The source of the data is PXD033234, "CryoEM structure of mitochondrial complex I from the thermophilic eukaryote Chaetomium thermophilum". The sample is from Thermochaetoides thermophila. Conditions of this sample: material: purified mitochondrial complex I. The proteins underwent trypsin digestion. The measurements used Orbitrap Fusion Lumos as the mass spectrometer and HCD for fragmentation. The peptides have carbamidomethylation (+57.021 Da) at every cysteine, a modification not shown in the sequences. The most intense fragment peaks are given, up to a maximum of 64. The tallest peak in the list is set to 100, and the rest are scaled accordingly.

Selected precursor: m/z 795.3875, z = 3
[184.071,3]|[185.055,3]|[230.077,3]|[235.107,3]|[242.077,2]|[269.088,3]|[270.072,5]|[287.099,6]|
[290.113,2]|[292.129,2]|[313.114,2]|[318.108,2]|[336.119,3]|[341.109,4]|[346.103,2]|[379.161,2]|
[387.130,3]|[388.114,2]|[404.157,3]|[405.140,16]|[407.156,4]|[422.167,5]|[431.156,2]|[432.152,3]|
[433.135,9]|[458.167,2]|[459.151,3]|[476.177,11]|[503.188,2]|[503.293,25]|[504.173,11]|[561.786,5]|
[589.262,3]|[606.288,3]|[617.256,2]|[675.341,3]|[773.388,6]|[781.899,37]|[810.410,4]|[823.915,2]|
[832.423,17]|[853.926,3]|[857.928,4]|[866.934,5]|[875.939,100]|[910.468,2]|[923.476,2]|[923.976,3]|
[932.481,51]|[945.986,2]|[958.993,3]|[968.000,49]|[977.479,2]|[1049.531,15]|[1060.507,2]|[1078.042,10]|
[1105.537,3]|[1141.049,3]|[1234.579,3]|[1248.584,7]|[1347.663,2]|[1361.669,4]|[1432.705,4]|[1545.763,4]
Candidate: NN[Deamidated]GYAISTPTLEQYRGDGIASR
ID confidence: confident
Theoretical neutral mass: 2383.1404 Da | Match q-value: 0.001 | Taxon: Chaetomium thermophilum | Order not fixed by the main ion series: N1-N2, P9-E12, Q13-R15, G16-D17, G18-R22
Interpreted peaks: [(875.939, "y16^2"), (932.481, "y17^2"), (968.000, "y18^2"), (781.899, "y14^2"), (503.293, "y5"), (832.423, "y15^2"), (1049.531, "y19^2"), (504.173, "b5-NH3"), (1078.042, "y20^2"), (433.135, "b4-NH3"), (287.099, "b3"), (773.388, "y14-NH3^2"), (561.786, "y10^2"), (866.934, "y16-H2O^2"), (270.072, "b3-NH3"), (407.156, "int(N[Deamidated]GYA)"), (1545.763, "y14-NH3"), (1234.579, "y11-NH3"), (675.341, "y7"), (923.976, "y17-NH3^2"), (336.119, "int(N[Deamidated]GY)"), (235.107, "int(YA)"), (230.077, "b2"), (958.993, "y18-H2O^2"), (269.088, "b3-H2O"), (432.152, "b4-H2O"), (923.476, "y17-H2O^2"), (977.479, "y9-NH3"), (292.129, "int(QY)"), (617.256, "b6-NH3"), (1347.663, "y12-NH3"), (823.915, "y15-NH3^2"), (503.188, "b5-H2O")]